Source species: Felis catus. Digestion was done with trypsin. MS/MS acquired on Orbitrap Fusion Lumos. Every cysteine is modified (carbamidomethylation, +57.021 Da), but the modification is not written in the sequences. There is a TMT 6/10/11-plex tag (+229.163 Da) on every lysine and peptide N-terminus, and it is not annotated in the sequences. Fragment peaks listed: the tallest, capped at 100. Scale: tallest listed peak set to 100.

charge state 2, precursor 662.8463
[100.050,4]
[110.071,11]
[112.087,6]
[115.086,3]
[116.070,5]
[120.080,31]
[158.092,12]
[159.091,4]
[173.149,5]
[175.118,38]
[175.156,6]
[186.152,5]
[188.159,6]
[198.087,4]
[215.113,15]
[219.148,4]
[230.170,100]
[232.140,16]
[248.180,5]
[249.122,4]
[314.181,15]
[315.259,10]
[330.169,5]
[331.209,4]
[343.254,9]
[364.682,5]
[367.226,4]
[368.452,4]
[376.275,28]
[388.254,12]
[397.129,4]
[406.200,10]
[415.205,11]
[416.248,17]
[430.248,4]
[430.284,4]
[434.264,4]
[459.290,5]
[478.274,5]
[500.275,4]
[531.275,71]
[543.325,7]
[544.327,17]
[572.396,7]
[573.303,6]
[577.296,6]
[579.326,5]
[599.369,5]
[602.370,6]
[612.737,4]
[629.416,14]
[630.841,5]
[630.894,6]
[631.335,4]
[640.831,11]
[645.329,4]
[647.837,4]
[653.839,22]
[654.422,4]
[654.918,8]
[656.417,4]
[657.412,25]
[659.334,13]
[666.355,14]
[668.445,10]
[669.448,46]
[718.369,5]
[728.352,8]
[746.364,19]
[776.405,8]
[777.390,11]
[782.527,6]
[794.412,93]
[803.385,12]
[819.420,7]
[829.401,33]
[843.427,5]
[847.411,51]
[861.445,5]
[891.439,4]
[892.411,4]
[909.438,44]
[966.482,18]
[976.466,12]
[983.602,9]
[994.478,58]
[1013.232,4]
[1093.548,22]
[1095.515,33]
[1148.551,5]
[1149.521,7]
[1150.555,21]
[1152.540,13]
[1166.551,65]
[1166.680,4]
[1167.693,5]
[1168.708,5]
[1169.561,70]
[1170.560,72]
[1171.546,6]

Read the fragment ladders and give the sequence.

The precursor m/z of 662.8463 at charge 2+ translates to a neutral mass of 1323.678 Da.

Reading from the C-terminal end, the y series starts at water plus a proton (19.018):
y1 175.118: +156.100 = R
y2 232.140: +57.022 = G
y3 331.209: +99.069 = V
y4 478.274: +147.065 = F
y5 579.326: +101.052 = T
y6 666.355: +87.029 = S
y7 794.412: +128.057 = Q
y8 909.438: +115.026 = D
Remainder from the last y ion to MH+: 415.25 = W with the terminal +229.16

b ladder, starting at 1.007 for a proton, read from the N-terminus:
b1 416.248: +415.241 = W with the terminal +229.16
b2 531.275: +115.027 = D
b3 659.334: +128.059 = Q
b4 746.364: +87.030 = S
b5 847.411: +101.047 = T
b6 994.478: +147.067 = F
b7 1093.548: +99.070 = V
Subtracting water and the last b ion from MH+: 213.13 = a gap (could be G + R, or N + V, in either order)

We match the spectrum to WDQSTFVGR, calculated mass 1323.677 Da.

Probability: 0.99
Annotated peaks:
- 230.170: tag ion
- 794.412: y7
- 531.275: b2
- 994.478: b6
- 847.411: b5
- 909.438: y8
- 175.118: y1
- 829.401: b5-H2O
- 120.080: imm. F
- 653.839: prec-H2O^2
- 1093.548: b7
- 746.364: b4
- 966.482: a6
- 416.248: b1
- 232.140: y2
- 314.181: y3-NH3
- 215.113: y2-NH3
- 666.355: y6
- 659.334: b3
- 158.092: y1-NH3
- 388.254: a1
- 976.466: b6-H2O
- 777.390: y7-NH3
- 776.405: y7-H2O
- 728.352: b4-H2O
- 819.420: a5
- 112.087: imm. R-NH3
- 579.326: y5
- 718.369: a4
- 478.274: y4
- 159.091: imm. W
- 892.411: y8-NH3
- 331.209: y3
- 249.122: internal TF
- 631.335: a3